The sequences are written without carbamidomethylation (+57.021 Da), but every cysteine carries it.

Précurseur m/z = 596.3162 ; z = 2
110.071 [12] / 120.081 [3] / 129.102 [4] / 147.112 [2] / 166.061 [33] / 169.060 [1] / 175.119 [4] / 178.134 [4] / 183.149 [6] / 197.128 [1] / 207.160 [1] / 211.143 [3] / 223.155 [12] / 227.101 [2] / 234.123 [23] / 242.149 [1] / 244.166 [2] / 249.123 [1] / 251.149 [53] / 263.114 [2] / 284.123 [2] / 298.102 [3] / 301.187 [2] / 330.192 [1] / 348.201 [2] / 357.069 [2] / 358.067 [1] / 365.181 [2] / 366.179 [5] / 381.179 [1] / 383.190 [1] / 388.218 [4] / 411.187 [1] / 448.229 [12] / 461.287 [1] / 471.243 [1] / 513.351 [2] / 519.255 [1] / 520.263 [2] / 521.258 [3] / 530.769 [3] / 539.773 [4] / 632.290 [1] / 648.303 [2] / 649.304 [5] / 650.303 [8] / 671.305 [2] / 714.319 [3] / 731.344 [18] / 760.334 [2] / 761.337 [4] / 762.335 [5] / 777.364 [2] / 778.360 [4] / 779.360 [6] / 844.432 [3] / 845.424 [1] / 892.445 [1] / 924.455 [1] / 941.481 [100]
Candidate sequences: {"IHPIPADSWR": "99%"}
PTMs: none
Formula: C55H82N16O14
Calculated mass: 1190.6196 Da
Precursor mass error: -1.5 ppm
Bond coverage: 6 of 9
Protein match: Ephexin-1 (NGEF, Q8N5V2)
Location: 160-169
Organism: Homo sapiens
Peak labels:
mz,ion
110.071,imm. H
175.119,y1
183.149,internal PI-CO
211.143,internal PI
223.155,a2
251.149,b2
284.123,internal PAD
330.192,b3-H2O
348.201,b3
366.179,y6²⁺
448.229,y3
461.287,b4
471.243,y8²⁺
530.769,y9-H2O²⁺
539.773,y9²⁺
714.319,y6-NH3
731.344,y6
844.432,y7
924.455,y8-NH3
941.481,y8

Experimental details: Sample source (organism): Homo sapiens. Tandem mass spectra were obtained by HCD.